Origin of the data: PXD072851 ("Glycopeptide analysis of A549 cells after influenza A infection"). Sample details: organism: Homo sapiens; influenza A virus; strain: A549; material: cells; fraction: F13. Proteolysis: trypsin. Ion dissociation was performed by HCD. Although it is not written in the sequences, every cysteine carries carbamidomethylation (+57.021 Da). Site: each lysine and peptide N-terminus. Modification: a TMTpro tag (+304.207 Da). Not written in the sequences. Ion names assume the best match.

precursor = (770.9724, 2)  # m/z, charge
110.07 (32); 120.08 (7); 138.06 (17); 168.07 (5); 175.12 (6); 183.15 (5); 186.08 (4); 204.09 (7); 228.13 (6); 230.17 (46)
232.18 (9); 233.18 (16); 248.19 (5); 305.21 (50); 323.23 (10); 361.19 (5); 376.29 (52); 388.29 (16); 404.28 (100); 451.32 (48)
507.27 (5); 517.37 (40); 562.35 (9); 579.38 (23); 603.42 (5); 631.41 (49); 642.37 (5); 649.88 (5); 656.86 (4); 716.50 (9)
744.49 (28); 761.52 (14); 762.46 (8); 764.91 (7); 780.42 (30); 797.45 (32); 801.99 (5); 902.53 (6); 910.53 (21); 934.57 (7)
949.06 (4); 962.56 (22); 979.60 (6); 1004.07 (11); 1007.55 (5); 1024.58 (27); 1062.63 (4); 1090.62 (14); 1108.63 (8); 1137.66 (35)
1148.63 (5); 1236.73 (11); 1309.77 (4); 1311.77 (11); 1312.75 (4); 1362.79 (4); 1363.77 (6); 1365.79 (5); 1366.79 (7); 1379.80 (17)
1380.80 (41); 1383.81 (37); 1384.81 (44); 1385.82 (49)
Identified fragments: 451.32: y1 | 579.38: y2 | 797.45: y3 | 910.53: y4 | 1024.58: y5 | 1137.66: y6 | 404.28: b1 | 517.37: b2 | 631.41: b3 | 744.49: b4 | 962.56: b5 | 1090.62: b6 | 562.35: y2-17 | 780.42: y3-17 | 1007.55: y5-17 | 376.29: a1 | 603.42: a3 | 716.50: a4 | 934.57: a5 | 1062.63: a6 | 762.46: precursor-17^2+ | 228.13: internal LN | 305.21: whole tag
Interpretation: VLNLW[+31.9898]QK (good, 90%)
Modified residues: dioxidation on W5; Molecular formula: C59[13C]14H119N13[15N]4O18; Calculated mass: 1539.9270 Da; Intensity explained: 55%; Bond coverage: 6 of 6; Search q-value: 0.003